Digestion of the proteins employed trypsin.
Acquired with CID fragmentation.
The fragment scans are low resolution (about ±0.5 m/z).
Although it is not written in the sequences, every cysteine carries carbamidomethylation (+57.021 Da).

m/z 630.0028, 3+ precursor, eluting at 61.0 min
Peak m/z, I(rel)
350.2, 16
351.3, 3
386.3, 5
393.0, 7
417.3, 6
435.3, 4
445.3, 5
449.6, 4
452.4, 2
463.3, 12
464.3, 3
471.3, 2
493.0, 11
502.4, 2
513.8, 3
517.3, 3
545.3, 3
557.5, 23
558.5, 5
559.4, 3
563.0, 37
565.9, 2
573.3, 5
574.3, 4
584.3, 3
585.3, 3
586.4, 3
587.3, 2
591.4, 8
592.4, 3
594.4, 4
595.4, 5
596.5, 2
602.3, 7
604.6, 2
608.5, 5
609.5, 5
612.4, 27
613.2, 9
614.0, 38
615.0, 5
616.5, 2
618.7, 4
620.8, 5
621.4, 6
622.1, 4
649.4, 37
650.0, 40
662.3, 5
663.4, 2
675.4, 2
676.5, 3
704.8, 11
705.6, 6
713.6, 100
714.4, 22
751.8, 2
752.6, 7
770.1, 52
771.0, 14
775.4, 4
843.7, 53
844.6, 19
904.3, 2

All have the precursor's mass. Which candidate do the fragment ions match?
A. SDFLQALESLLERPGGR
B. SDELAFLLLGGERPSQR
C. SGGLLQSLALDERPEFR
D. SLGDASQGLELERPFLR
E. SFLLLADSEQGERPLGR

SDFLQALESLLERPGGR, labeled A.

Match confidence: 0.99
Peak labels: {"386.3": "y4", "493.0": "y9++", "557.5": "y10++", "614.0": "y11++", "649.4": "y12++", "713.6": "y13++", "770.1": "y14++", "843.7": "y15++", "563.0": "y15+++", "350.2": "b3", "463.3": "b4", "591.4": "b5", "662.3": "b6", "775.4": "b7", "704.8": "y13-H2O++ or y13-NH3++", "351.3": "b3 isotope", "464.3": "b4 isotope", "592.4": "b5 isotope", "663.4": "b6 isotope"}